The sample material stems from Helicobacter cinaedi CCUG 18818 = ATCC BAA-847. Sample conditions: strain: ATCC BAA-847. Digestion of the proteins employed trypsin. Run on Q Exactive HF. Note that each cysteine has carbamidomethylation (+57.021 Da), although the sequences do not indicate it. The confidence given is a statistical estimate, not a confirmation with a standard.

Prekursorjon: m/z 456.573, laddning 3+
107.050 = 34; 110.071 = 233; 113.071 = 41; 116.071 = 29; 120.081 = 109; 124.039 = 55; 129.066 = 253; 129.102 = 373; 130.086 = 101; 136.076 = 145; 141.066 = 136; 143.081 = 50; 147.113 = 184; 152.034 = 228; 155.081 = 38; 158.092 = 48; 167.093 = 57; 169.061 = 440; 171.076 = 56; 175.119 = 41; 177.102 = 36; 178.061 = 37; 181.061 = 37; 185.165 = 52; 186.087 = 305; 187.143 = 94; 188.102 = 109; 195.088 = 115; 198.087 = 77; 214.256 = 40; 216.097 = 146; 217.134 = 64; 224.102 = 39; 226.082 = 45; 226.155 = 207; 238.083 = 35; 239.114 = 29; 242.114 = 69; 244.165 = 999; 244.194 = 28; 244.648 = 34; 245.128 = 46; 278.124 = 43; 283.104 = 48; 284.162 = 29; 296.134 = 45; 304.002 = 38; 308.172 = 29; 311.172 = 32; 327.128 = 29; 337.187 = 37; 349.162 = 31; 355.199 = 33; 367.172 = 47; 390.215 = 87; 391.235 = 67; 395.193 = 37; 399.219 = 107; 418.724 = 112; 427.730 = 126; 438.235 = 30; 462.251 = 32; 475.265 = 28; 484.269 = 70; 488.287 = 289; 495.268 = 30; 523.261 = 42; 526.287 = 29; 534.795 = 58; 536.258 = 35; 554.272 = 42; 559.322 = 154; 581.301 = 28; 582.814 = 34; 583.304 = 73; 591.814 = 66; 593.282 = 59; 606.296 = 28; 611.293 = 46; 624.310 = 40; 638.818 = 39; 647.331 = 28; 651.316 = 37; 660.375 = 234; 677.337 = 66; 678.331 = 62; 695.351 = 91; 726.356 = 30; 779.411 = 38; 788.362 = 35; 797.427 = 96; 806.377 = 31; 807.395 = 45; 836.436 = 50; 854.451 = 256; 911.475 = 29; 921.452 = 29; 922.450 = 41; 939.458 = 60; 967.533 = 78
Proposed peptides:
1) GQNTLGHTAPFPK 0.99
Mods: none; Bonds covered: 11 of 12; Observed mass: 1366.697 Da
Ion assignments:
y1+ +K	147.113
y2+ +P	244.165
y3+ +F	391.235
y4+ +P	488.287
y4++	244.648
y5+ +A	559.322
y6+ +T	660.375
y7+ +H	797.427
y7++	399.219
y8+ +G	854.451
y8++	427.730
y9+ +L	967.533
y9++	484.269
y10++ +T	534.795
y11++ +N	591.814
b2+ +GQ	186.087
y1-H2O+	129.102
y1-NH3+	130.086
y2-H2O+	226.155
y7-H2O+	779.411
y7-H2O++	390.215
y8-H2O+	836.436
y8-H2O++	418.724
y9-H2O++	475.265
y10-NH3++	526.287
y11-H2O++	582.814
y11-NH3++	583.304
y12-NH3++	647.331
b2-NH3+	169.061
b3-NH3+	283.104
b11-NH3++	554.272
a2+	158.092
int. GH-CO	167.093
int. NT-CO	188.102
int. GH	195.088
int. NT-H2O	198.087
int. NT	216.097
int. PF-CO	217.134
int. HT	239.114
int. PF	245.128
int. GHT-H2O	278.124
int. GHT	296.134
int. LGH	308.172
int. GHTA	367.172
imm(H)	110.071
imm(F)	120.081